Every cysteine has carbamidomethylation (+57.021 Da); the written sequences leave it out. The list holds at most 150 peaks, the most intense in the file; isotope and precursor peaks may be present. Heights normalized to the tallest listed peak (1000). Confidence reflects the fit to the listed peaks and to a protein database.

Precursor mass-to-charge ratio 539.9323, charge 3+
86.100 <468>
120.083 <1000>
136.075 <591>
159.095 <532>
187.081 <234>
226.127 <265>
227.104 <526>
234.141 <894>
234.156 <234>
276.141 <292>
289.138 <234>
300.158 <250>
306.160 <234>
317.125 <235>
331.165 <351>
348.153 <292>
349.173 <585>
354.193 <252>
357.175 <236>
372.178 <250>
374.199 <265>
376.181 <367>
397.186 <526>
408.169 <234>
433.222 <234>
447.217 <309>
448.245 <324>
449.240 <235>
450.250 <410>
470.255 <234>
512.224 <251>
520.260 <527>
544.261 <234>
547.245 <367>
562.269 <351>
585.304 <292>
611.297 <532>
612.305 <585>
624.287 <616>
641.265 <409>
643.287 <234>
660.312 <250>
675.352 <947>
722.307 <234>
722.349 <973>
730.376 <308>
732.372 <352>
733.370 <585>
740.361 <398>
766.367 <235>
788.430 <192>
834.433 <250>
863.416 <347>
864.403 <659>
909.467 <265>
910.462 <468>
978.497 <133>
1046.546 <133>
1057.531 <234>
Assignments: y2 +SK = 234.141, y3 +D = 349.173, y4 +V = 448.245, y5 +Y = 611.297, y5(2+) = 306.160, y8 +GLQ = 909.467, b4 = 562.269, b6 +FG = 766.367, y3-H2O = 331.165, y6-NH3 = 722.349, y7-H2O = 834.433, y9-NH3(2+) = 520.260, b3-H2O = 397.186, b4-H2O = 544.261, internal VWF = 433.222, immonium F = 120.083, immonium Y = 136.075, immonium W = 159.095
Call: EVWFFGLQYVDSK, 99%
Modified residues: none | Formula: C79H108N16O21 | Error: -7.7 ppm | Bonds covered: 7 of 12 | Order taken from the database: E1-F4, L7-Q8, S12-K13

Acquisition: Species: Homo sapiens. Sample details: strain: 201B7 induced pluripotent stem cell line (passage 32); material: cell lysate tryptic digest. Enzymatic digestion was performed using trypsin. MS used: TripleTOF 5600.